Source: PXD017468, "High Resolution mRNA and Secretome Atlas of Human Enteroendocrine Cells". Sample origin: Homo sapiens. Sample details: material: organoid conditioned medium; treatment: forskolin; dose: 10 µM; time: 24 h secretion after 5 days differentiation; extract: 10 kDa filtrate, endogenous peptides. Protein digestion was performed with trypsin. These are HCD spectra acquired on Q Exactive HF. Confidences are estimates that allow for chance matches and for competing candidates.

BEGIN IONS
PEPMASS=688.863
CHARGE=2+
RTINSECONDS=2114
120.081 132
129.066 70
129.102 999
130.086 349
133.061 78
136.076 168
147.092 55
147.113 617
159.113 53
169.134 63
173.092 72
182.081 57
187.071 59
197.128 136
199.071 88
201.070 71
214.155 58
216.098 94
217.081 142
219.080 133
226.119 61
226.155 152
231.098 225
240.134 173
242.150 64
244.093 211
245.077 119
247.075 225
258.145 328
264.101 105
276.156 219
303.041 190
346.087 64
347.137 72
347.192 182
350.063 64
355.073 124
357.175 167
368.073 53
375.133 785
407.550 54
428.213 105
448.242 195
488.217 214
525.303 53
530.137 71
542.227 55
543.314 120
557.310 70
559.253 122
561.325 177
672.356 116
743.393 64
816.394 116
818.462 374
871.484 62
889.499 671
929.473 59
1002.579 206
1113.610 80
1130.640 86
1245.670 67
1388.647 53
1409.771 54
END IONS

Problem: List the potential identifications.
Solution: MDQLAKELTAEK
Conf.: 0.99
Other candidates: none

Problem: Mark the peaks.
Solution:
* 147.113 = y1
* 276.156 = y2
* 347.192 = y3
* 448.242 = y4
* 561.325 = y5
* 818.462 = y7
* 889.499 = y8
* 1002.579 = y9
* 1130.640 = y10
* 1245.670 = y11
* 247.075 = b2
* 375.133 = b3
* 488.217 = b4
* 559.253 = b5
* 816.394 = b7
* 929.473 = b8
* 129.102 = y1-H2O
* 130.086 = y1-NH3
* 258.145 = y2-H2O
* 543.314 = y5-H2O
* 672.356 = y6-H2O
* 871.484 = y8-H2O
* 1113.610 = y10-NH3
* 557.310 = y10-NH3++
* 542.227 = b5-NH3
* 219.080 = a2
* 347.137 = a3
* 173.092 = int TA
* 214.155 = int QL-CO
* 216.098 = int DQ-CO
* 242.150 = int QL
* 244.093 = int DQ
* 357.175 = int DQL
* 428.213 = int DQLA